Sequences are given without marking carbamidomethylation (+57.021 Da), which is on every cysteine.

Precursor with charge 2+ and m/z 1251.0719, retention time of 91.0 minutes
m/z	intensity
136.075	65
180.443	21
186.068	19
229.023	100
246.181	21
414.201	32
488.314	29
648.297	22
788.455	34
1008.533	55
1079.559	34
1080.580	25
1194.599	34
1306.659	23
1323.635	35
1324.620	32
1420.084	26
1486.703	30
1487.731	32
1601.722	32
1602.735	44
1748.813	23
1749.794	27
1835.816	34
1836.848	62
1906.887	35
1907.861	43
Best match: SLSSGYASFDYEDAGYQTAELVK (confident, 99%)
Modified residues: none | Formula: C111H161N25O41 | Error: +0.4 ppm | Share of listed intensity explained: 58% | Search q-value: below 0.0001 | Organism: Homo sapiens | Residues whose order the peaks leave open: S1-Y6, G15-Y16, Q17-A19, E20-L21, V22-K23
Assigned peaks: 136.075 is Y immonium | 246.181 is y2 | 414.201 is b5-H2O | 488.314 is y4 | 648.297 is b7-H2O | 788.455 is y7 | 1008.533 is y9 | 1079.559 is y10 | 1194.599 is y11 | 1323.635 is y12 | 1486.703 is y13 | 1601.722 is y14 | 1602.735 is y14 isotope | 1748.813 is y15 | 1835.816 is y16 | 1906.887 is y17

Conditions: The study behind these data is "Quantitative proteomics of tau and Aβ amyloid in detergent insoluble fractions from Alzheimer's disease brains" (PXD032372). The sample material stems from Homo sapiens. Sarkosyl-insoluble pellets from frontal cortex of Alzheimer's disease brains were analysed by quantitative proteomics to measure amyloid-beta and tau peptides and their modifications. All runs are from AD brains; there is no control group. Enzymatic digestion was performed using trypsin. The instrument in this experiment was Orbitrap Eclipse; ions were fragmented by HCD.